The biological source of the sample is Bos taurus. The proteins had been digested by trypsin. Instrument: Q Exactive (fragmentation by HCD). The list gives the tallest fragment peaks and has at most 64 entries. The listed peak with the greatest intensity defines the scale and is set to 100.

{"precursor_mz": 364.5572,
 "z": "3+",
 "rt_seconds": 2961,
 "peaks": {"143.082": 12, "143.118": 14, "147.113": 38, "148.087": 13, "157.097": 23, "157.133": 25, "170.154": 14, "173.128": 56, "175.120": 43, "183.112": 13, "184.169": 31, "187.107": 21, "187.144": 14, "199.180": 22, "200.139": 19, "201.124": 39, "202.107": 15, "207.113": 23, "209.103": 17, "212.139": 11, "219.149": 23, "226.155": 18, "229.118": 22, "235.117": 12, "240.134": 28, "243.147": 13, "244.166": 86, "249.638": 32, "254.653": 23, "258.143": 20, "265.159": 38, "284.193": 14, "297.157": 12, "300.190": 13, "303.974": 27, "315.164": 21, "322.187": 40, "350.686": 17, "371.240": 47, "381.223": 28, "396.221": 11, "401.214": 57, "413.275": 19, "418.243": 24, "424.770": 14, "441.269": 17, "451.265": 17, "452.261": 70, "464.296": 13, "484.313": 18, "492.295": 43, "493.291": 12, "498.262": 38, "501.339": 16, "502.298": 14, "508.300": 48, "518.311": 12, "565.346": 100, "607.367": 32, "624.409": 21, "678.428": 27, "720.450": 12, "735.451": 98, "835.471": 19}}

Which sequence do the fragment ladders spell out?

The precursor sits at m/z 364.5572 with charge 3+, so the neutral mass is 1090.650 Da.

Stepping through the y ions from the C-terminus, beginning from water plus a proton (19.018):
y1 147.113: +128.095 = K
y2 244.166: +97.053 = P
y3 381.223: +137.057 = H
y4 452.261: +71.038 = A
y5 565.346: +113.085 = L/I
y6 678.428: +113.082 = L/I
y7 735.451: +57.023 = G
Beyond the last y ion, up to the whole peptide (MH+): 356.21 = a gap of unknown composition

Together the steps give [356.21 Da]GLLAHPK, with each open stretch written as its mass. Any L could be I.

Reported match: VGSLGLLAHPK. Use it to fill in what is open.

356.21 = VGSL (calculated 356.206)
The whole peptide comes to 1090.650 Da, against 1090.650 measured.

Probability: 0.99
Fragment ions: 147.113 y1; 244.166 y2; 381.223 y3; 452.261 y4; 565.346 y5; 678.428 y6; 735.451 y7; 424.770 y8^2; 157.097 b2; 226.155 y2-H2O; 396.221 b5-H2O; 240.134 internal-GSL-H2O; 258.143 internal-GSL; 315.164 internal-GSLG; 322.187 internal-LAH
Probable second peptide in the scan: AALDIVHPVR, charge 3, m/z 364.22; its peaks: 143.082 b2; 175.120 y1; 371.240 y3; 508.300 y4; 607.367 y5; 720.450 y6